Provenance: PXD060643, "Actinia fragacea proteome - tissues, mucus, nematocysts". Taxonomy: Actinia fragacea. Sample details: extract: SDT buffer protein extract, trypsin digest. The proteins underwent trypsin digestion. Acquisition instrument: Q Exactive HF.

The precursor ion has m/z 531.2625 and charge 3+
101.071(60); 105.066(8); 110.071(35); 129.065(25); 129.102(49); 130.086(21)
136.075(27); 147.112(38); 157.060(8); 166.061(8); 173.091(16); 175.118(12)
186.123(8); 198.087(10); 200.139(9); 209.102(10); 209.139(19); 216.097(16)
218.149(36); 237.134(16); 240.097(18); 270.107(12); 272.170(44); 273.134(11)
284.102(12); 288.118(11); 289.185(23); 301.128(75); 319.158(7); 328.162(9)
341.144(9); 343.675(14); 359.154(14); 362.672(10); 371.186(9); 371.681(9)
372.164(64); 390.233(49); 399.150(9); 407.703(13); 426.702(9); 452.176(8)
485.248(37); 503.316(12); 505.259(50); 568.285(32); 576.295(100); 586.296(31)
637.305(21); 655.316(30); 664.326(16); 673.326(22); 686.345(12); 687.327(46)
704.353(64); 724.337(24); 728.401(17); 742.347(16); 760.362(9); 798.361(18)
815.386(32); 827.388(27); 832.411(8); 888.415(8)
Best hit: YHALTSSQQADTAAK (prob. 99%)
Mods: none
Theoretical neutral mass: 1590.7638 Da
Error: +1.2 ppm
Bonds covered: 13 of 14
Protein: Alpha-actinin-1-like (LOC116297027, A0A6P8HXB0)
Location: 241-255
Order not shown by the fragments: Y1-H2
Assigned peaks:
101.071 Q immonium
110.071 H immonium
129.102 y1-H2O
130.086 y1-NH3
136.075 Y immonium
147.112 y1
173.091 int. TA
198.087 int. SQ-H2O
200.139 y2-H2O
209.102 int. HA
216.097 int. SQ
218.149 y2
270.107 int. ADT-H2O
273.134 a2
288.118 int. ADT
289.185 y3
301.128 b2
328.162 b6-H2O 2+
343.675 y7-H2O 2+
359.154 int. ADTA
371.681 b7-H2O 2+
372.164 b3
390.233 y4
407.703 y8-H2O 2+
485.248 b4
505.259 y5
568.285 b5-H2O
576.295 y6
586.296 b5
655.316 b6-H2O
673.326 b6
686.345 y7-H2O
687.327 y7-NH3
704.353 y7
742.347 b7-H2O
760.362 b7
815.386 y8-NH3
832.411 y8
888.415 b8